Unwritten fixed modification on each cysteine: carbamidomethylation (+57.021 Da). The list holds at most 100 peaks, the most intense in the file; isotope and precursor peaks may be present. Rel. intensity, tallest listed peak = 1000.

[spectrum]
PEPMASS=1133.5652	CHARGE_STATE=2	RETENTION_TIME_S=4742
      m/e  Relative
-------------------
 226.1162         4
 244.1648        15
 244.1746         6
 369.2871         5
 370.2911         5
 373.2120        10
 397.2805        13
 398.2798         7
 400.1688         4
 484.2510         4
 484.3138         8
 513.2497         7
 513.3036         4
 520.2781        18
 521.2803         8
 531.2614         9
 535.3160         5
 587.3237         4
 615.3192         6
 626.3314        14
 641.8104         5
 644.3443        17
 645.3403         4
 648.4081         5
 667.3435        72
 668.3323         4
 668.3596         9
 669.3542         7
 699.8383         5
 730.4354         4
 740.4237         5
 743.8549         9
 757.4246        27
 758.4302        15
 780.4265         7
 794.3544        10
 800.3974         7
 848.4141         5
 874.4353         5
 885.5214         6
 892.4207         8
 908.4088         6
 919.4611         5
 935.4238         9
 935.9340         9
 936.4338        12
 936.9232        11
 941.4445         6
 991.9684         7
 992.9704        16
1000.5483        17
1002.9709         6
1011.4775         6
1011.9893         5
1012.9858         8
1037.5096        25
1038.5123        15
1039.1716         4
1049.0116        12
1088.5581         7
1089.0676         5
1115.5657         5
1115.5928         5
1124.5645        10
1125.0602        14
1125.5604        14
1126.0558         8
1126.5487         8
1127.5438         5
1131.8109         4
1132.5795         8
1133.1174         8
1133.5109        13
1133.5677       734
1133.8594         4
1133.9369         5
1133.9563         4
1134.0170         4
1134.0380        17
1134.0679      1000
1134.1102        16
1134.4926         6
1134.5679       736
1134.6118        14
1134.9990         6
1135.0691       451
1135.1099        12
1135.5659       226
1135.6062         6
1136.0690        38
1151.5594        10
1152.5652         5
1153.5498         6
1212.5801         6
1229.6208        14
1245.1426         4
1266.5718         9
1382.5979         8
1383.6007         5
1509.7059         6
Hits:
1) GLLISCIKDDNPCIFFEPK [80%]
2) GLLLSCIKDDNPCIFFEPK [20%]
Peak annotations (top candidate): 244.1648 = y_2+, 369.2871 = a_4+, 373.2120 = y_3+, 397.2805 = b_4+, 398.2798 = b_4+ M+1, 484.3138 = b_5+, 520.2781 = y_4+, 521.2803 = y_4+ M+1, 615.3192 = b_11++, 626.3314 = b_6-H2O+, 644.3443 = b_6+, 667.3435 = y_5+, 743.8549 = b_13++, 757.4246 = b_7+, 758.4302 = b_7+ M+1, 780.4265 = y_6+, 794.3544 = internal PCIFFE, 800.3974 = b_14++, 885.5214 = b_8+, 935.4238 = y_15++, 935.9340 = y_15++ M+1, 936.4338 = y_15++ M+2, 991.9684 = y_16++, 1000.5483 = b_9+, 1002.9709 = b_17-H2O++, 1037.5096 = y_8+, 1038.5123 = y_8+ M+1, 1115.5657 = b_10+, 1124.5645 = precursor-H2O++, 1125.0602 = precursor-H2O++ M+1, 1125.5604 = precursor-H2O++ M+2, 1126.0558 = precursor-H2O++ M+3, 1133.5677 = precursor++, 1151.5594 = y_9+, 1152.5652 = y_9+ M+1, 1212.5801 = b_11-NH3+, 1229.6208 = b_11+, 1266.5718 = y_10+, 1509.7059 = y_12+

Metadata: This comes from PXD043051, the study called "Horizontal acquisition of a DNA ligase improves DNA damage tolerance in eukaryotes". Sampled organism(s): Adineta vaga. Conditions of this sample: material: whole animal soluble protein extract. Digest: trypsin. The instrument in this experiment was timsTOF Pro.